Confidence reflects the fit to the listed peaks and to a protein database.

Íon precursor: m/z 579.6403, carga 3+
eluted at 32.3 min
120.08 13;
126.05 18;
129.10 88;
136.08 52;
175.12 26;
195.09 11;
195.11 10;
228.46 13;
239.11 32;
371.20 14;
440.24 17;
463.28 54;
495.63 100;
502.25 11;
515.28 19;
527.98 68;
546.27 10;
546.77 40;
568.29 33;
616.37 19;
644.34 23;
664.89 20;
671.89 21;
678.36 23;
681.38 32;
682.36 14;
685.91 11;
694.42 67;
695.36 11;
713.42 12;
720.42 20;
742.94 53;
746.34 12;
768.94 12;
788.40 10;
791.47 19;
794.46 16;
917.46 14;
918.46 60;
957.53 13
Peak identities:
175.12	y(1)
440.24	y(3)
568.29	y(4)
681.38	y(5)
794.46	y(6)
957.53	y(7)
120.08	imm(F)
136.08	imm(Y)
Suggested sequence: KTFSQSTYLIQHQR, high, 90%
Modifications: none | Chemical formula: C77H121N23O23 | Calculated mass: 1735.9006 Da | Intensity explained: 18% | Bond coverage: 6 of 13 | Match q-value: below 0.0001 | Residues whose order the peaks leave open: K1-T7, H12-Q13

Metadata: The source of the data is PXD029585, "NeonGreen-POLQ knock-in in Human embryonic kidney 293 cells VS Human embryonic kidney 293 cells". Species sampled: Homo sapiens. The digesting enzyme was trypsin. Instrument: Orbitrap Exploris 480 (fragmentation by HCD).